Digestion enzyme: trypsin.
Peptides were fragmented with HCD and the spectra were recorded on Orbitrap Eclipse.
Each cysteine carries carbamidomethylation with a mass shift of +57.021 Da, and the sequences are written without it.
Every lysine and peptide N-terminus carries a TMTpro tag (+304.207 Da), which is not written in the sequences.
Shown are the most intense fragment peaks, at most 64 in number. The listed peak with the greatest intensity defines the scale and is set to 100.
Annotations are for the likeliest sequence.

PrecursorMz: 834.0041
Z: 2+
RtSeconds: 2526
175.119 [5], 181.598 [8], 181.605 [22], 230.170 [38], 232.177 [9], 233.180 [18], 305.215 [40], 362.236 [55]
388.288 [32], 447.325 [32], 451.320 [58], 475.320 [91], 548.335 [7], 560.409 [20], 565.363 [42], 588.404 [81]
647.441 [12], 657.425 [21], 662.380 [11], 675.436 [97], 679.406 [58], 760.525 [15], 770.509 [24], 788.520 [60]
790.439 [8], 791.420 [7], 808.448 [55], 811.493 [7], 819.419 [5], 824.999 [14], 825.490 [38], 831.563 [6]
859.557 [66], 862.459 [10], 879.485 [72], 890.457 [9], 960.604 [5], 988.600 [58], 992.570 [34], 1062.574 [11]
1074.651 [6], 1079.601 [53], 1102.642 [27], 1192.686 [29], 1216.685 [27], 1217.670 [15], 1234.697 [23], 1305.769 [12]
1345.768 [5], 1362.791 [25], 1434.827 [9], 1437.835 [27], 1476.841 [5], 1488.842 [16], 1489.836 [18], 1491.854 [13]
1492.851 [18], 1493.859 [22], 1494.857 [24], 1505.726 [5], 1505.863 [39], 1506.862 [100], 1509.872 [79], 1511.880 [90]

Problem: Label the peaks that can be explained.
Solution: {"b4": 675.436, "b2": 475.320, "b3": 588.404, "y5": 879.485, "b6": 859.557, "b5": 788.520, "y1": 451.320, "b7": 988.600, "y3": 679.406, "b1": 362.236, "y4": 808.448, "y7": 1079.601, "y2": 565.363, "cleaved tag": 305.215, "precursor-NH3++": 825.490, "y6": 992.570, "a2": 447.325, "y8": 1192.686, "b8": 1102.642, "b9": 1216.685, "b5-H2O": 770.509, "b4-H2O": 657.425, "a3": 560.409, "a5": 760.525, "precursor-H2O++": 824.999, "y9": 1305.769, "a4": 647.441, "y3-NH3": 662.380, "y7-NH3": 1062.574, "y5-NH3": 862.459, "y4-H2O": 790.439, "y4-NH3": 791.420, "y2-NH3": 548.335, "a8": 1074.651, "a6": 831.563, "a7": 960.604}

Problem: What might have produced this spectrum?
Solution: GLLSLAENNK
Estimated probability: 99%

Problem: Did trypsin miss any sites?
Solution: Missed sites: 0.

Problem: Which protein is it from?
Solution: Deoxyribonuclease TATDN1 (Tatdn1, Q6P8M1), residues 95 to 104.